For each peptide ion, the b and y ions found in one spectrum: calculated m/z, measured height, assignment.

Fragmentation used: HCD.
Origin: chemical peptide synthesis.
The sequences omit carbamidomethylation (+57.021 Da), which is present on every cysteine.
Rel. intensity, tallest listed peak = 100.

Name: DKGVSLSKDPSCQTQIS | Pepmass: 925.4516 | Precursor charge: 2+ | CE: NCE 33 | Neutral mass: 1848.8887
MZ | rel. int. | assignment
816.388 | 100 | b15++
930.489 | 85 | b9
400.219 | 67 | b4
244.129 | 60 | b2
752.359 | 49 | b14++
600.335 | 49 | b6
687.367 | 42 | b7
301.151 | 41 | b3
872.930 | 35 | b16++
701.835 | 32 | b13++
920.414 | 30 | y8
487.251 | 27 | b5
219.134 | 19 | y2
1250.568 | 17 | y11
347.193 | 14 | y3
1114.574 | 14 | b11
1402.663 | 13 | b13
1450.684 | 11 | y13
106.050 | 11 | y1
637.806 | 11 | b12++
1274.604 | 10 | b12
1027.542 | 7 | b10
1163.536 | 7 | y10
448.240 | 7 | y4
867.938 | 5 | y16++
736.329 | 5 | y6
//

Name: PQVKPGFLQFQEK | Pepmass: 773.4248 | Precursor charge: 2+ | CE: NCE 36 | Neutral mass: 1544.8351
MZ | rel. int. | assignment
226.119 | 100 | b2
1093.568 | 37 | y9
325.187 | 23 | b3
551.282 | 13 | y4
679.341 | 6 | y5
1221.663 | 6 | y10
996.515 | 5 | y8
147.113 | 5 | y1
792.425 | 5 | y6
1320.731 | 4 | y11
404.214 | 4 | y3
276.155 | 3 | y2
498.287 | 3 | b9++
453.282 | 3 | b4
611.335 | 2 | y10++
547.287 | 2 | y9++
939.493 | 2 | y7
867.509 | 2 | b8
995.567 | 1 | b9
754.425 | 1 | b7
1142.636 | 1 | b10
//

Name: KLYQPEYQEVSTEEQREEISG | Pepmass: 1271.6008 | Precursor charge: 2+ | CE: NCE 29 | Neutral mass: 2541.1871
MZ | rel. int. | assignment
1190.569 | 100 | b19++
1005.450 | 95 | y17++
533.308 | 90 | b4
1264.565 | 83 | y11
1134.027 | 59 | b18++
947.443 | 50 | y8
818.400 | 45 | y7
759.404 | 40 | b6
1069.480 | 40 | y18++
1069.505 | 40 | b17++
1363.634 | 36 | y12
1207.553 | 32 | y20++
1278.636 | 31 | b10
1050.526 | 31 | b8
922.467 | 29 | b7
1234.085 | 29 | b20++
1179.568 | 28 | b9
1177.533 | 24 | y10
1076.485 | 20 | y9
1151.011 | 20 | y19++
690.342 | 18 | y6
1492.676 | 16 | y13
242.186 | 13 | b2
1004.984 | 13 | b16++
//

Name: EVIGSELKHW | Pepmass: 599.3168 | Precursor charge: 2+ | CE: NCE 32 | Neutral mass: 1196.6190
MZ | rel. int. | assignment
856.431 | 100 | y7
342.156 | 61 | y2
229.118 | 58 | b2
969.515 | 56 | y8
485.261 | 49 | y8++
428.719 | 24 | y7++
799.410 | 22 | y6
205.097 | 18 | y1
470.251 | 16 | y3
583.335 | 13 | y4
400.208 | 10 | y6++
712.378 | 6 | y5
497.272 | 3 | b9++
534.795 | 3 | y9++
342.202 | 3 | b3
//

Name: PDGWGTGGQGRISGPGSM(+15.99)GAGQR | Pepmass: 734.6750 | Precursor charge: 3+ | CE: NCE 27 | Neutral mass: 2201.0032
MZ | rel. int. | assignment
873.919 | 100 | y19++
794.884 | 41 | y17++
995.469 | 38 | y21++
213.087 | 33 | b2
270.108 | 32 | b3
845.408 | 28 | y18++
1052.983 | 27 | y22++
456.188 | 23 | b4
766.373 | 13 | y16++
966.958 | 12 | y20++
673.833 | 11 | y14++
438.703 | 8 | y9++
513.209 | 8 | b5
635.293 | 6 | y6
635.302 | 6 | b13++
467.214 | 5 | y10++
614.257 | 5 | b6
535.244 | 4 | b11++
933.421 | 4 | y10
737.863 | 4 | y15++
591.786 | 4 | b12++
876.399 | 4 | y9
1020.453 | 4 | y11
175.119 | 4 | y1
663.813 | 3 | b14++
488.258 | 3 | y5
645.323 | 3 | y13++
856.358 | 2 | b9
740.850 | 2 | b16++
510.730 | 2 | y11++
722.325 | 2 | y7
779.346 | 1 | y8
784.366 | 1 | b17++
360.199 | 1 | y3
671.278 | 1 | b7
1133.537 | 1 | y12
//

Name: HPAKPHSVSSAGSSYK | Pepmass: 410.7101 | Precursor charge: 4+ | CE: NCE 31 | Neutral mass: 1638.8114
MZ | rel. int. | assignment
541.262 | 100 | y5
514.767 | 46 | b10++
397.208 | 35 | y3
235.119 | 31 | b2
310.176 | 29 | y2
484.240 | 28 | y4
147.113 | 25 | y1
427.735 | 17 | b8++
471.251 | 17 | b9++
242.624 | 13 | y4++
612.299 | 12 | y6
378.201 | 11 | b7++
//

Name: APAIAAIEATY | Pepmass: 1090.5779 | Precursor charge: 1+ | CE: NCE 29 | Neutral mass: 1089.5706
MZ | rel. int. | assignment
495.293 | 100 | b6
424.255 | 84 | b5
353.218 | 54 | b4
608.377 | 34 | b7
737.419 | 31 | b8
240.134 | 22 | b3
169.097 | 18 | b2
808.456 | 12 | b9
909.504 | 3 | b10
283.129 | 3 | y2
483.209 | 2 | y4
354.166 | 1 | y3
182.081 | 1 | y1
738.367 | 1 | y7
851.451 | 1 | y8
1019.541 | 1 | y10
//